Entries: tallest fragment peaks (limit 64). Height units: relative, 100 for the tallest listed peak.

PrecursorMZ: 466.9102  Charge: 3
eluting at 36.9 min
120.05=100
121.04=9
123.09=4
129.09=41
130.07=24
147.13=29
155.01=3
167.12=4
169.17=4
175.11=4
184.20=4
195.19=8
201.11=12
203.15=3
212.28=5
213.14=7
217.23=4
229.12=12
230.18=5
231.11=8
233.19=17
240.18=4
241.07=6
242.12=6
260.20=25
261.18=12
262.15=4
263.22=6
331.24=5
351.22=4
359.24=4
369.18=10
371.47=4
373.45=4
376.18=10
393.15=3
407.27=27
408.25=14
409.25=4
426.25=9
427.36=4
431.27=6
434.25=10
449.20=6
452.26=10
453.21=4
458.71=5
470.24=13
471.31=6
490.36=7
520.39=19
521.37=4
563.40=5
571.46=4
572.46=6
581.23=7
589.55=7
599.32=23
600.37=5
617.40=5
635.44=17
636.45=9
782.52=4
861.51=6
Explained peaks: imm F at 120.05, y1-H2O at 129.09, y1 at 147.13, y3 at 407.27, y2 at 260.20, b5-H2O at 599.32, y4 at 520.39, y5 at 635.44, b4-H2O at 470.24, b3-H2O at 369.18, y5 13C at 636.45, a2 at 231.11, b2-H2O at 241.07, b5-H2O 13C at 600.37, y6 at 782.52, a3 at 359.24, y4 13C at 521.37
Call: EEKTEFDIFLK (confidence 99%)
PTMs: none
Chemical formula: C65H99N13O21
Theoretical neutral mass: 1397.7078 Da
Share of listed intensity explained: 52%
Protein: Large ribosomal subunit protein bL12 (rplL, P57147)
Location: 51-61
Observed mass: 1397.709 Da

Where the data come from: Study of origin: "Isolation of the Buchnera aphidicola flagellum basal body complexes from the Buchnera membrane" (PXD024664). Sample source (organism): Buchnera aphidicola str. APS (Acyrthosiphon pisum). Sample conditions: strain: APS (symbiont of Acyrthosiphon pisum); material: Buchnera cells isolated from pea aphids; host: Acyrthosiphon pisum line LSR1, 4th instar. The sample was digested using trypsin. Instrument: Orbitrap Fusion. Low-resolution MS/MS; allow 0.5 m/z on fragment masses.